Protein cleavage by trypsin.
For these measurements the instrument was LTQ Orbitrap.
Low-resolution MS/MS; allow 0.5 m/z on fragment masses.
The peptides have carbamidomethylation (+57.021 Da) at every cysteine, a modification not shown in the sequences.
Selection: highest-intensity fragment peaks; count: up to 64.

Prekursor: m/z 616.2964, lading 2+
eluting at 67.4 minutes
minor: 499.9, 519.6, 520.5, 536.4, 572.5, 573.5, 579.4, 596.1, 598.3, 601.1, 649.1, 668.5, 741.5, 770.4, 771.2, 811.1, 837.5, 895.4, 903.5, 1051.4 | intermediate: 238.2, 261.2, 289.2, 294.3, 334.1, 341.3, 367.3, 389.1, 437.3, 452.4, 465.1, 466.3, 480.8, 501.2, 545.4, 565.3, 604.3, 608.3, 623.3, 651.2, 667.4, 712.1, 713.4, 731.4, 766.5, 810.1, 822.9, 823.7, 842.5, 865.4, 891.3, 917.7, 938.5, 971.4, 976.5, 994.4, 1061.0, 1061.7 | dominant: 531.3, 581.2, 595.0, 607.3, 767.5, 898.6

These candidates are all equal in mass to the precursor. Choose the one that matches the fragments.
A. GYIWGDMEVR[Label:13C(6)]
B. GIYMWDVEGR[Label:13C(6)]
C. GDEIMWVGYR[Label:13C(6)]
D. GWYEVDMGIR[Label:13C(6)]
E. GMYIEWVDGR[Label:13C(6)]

B, GIYMWDVEGR[Label:13C(6)]. b and y ions matched: 6 for A, 15 for B, 2 for C, 4 for D and 6 for E.

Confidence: firm
What each peak is:
mz,ion
767.5,y6
531.3,y8 2+
581.2,y5
898.6,y7
607.3,prec-H2O 2+
994.4,b8
1061.7,y8
651.2,b5
865.4,b7
766.5,b6
465.1,b4
367.3,y3
334.1,b3
466.3,y4
238.2,y2
623.3,a5
976.5,b8-H2O
437.3,a4
1051.4,b9
837.5,a7